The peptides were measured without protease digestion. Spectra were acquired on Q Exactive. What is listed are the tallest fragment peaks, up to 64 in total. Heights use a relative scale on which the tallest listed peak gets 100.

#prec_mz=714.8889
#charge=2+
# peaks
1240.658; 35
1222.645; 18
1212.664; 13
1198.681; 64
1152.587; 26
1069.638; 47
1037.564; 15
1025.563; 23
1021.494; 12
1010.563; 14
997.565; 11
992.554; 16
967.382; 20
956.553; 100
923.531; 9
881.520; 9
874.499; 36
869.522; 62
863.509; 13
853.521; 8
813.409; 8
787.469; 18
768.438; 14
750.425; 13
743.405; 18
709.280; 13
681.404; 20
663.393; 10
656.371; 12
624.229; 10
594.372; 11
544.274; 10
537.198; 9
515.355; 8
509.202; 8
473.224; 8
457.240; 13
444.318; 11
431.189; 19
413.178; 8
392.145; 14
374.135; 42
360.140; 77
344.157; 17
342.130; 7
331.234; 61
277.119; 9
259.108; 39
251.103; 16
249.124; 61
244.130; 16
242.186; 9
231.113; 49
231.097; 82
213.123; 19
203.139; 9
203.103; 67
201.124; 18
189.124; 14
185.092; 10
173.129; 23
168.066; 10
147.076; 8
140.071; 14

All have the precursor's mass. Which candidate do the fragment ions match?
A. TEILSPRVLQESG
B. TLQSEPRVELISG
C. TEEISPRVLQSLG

C

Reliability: secure
Identified fragments: 173.129 [int IS-CO] | 185.092 [int SP] | 189.124 [y2] | 201.124 [int IS] | 203.103 [a2] | 231.097 [b2] | 342.130 [b3-H2O] | 360.140 [b3] | 473.224 [b4] | 594.372 [int PRVLQ] | 681.404 [int PRVLQS] | 813.409 [b7] | 869.522 [y8] | 956.553 [y9] | 997.565 [a9] | 1025.563 [b9] | 1069.638 [y10] | 1198.681 [y11] | 1212.664 [a11] | 1222.645 [b11-H2O] | 1240.658 [b11]